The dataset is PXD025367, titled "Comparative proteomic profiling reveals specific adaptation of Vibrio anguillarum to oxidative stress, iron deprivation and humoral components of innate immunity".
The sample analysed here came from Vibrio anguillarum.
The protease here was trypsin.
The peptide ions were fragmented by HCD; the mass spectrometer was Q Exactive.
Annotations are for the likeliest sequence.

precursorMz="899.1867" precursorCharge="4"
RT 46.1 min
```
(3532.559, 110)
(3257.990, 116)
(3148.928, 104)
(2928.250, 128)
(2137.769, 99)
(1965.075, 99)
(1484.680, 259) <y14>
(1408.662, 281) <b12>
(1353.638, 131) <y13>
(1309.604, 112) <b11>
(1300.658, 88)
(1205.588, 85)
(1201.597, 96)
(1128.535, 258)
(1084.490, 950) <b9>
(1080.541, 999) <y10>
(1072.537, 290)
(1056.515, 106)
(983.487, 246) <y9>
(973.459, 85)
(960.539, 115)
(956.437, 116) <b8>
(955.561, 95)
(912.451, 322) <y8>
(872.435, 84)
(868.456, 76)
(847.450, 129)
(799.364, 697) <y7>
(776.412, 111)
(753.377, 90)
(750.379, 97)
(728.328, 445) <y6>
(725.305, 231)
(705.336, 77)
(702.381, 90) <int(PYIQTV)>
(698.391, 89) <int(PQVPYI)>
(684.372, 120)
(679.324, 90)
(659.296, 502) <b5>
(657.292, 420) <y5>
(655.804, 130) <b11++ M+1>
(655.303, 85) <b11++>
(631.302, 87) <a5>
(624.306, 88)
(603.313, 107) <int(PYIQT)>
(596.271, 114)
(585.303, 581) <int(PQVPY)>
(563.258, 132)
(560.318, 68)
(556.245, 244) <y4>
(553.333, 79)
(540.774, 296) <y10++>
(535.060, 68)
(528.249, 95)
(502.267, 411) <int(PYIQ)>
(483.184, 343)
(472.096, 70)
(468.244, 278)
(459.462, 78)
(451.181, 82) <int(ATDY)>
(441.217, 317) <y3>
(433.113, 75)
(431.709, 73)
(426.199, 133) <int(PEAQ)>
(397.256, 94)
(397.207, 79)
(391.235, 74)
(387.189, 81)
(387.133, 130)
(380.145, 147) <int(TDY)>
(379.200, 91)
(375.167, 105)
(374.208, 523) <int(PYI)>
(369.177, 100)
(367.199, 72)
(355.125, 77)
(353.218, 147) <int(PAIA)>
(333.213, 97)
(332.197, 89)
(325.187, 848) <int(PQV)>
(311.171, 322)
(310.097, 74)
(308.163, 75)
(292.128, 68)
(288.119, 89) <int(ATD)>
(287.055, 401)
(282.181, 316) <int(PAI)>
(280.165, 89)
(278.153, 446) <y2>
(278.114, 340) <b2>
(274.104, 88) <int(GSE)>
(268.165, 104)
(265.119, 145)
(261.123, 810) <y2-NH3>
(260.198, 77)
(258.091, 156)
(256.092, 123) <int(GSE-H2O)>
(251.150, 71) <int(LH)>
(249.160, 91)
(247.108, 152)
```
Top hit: YNMLHPEAQPQVPYIQTVMGSEPAIAATDYMK
Confidence: 99%
Mods: none
Molecular formula: C160H245N39O49S3
Calculated mass: 3592.7040 Da
Precursor error: +3.8 ppm
Explained intensity: 62%
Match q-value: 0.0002
Protein match: Pyruvate dehydrogenase E1 component (aceE, A0A289G9Q7)
Taxon: Vibrio anguillarum
Observed mass: 3592.718 Da